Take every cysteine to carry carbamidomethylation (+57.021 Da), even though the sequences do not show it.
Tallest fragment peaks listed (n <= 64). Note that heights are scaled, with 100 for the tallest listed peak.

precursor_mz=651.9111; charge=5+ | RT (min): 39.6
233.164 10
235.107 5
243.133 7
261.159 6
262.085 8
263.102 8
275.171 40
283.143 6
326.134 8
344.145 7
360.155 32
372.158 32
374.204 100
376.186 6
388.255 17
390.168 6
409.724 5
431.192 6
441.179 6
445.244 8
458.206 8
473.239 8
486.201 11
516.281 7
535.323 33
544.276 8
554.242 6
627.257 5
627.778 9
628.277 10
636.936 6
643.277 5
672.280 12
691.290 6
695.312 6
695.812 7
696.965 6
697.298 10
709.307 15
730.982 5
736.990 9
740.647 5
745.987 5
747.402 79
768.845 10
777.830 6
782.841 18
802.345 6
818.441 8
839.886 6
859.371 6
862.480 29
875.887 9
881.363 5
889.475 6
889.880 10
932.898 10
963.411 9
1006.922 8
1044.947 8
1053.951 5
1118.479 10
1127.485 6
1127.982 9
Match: EIM[+15.9949]NWGSYMHSHGLHFYFLAAPDFIAGK
Conf.: 90%
Other possibilities: none
Modifications: oxidation on M3; Formula: C153H211N37O39S2; Share of listed intensity explained: 67%; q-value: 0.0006
Ion assignments: internal FL-CO at 233.164; internal DF-CO at 235.107; b(2) at 243.133; internal FL at 261.159; internal M[+15.9949]N at 262.085; internal DF at 263.102; y(3) at 275.171; internal PDF at 360.155; b(3)-H2O at 372.158; y(7)²⁺ at 374.204; internal DFI at 376.186; y(4) at 388.255; b(3) at 390.168; y(8)²⁺ at 409.724; internal APDF at 431.192; y(9)²⁺ at 445.244; internal FYF at 458.206; internal PDFI at 473.239; b(4)-H2O at 486.201; y(5) at 535.323; internal PDFIA at 544.276; b(5)-H2O at 672.280; y(7) at 747.402; y(8) at 818.441; y(9) at 889.475; b(15)-H2O²⁺ at 889.880; b(16)-H2O²⁺ at 963.411; b(17)-H2O²⁺ at 1044.947; b(17)²⁺ at 1053.951; b(18)-H2O²⁺ at 1118.479; b(18)²⁺ at 1127.485; b(18)²⁺+i at 1127.982

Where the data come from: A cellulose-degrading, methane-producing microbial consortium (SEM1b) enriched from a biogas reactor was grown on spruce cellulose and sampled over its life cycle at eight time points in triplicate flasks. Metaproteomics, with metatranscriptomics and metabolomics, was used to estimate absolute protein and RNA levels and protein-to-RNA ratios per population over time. Recorded for this sample: organism: SEM1b microbial consortium (Ruminiclostridium thermocellum, Coprothermobacter proteolyticus, Methanothermobacter thermautotrophicus and others); material: cells from culture; medium: spruce cellulose medium; time: 18 h. The peptides result from digestion with trypsin. The peptide ions were fragmented by HCD; the mass spectrometer was Q Exactive.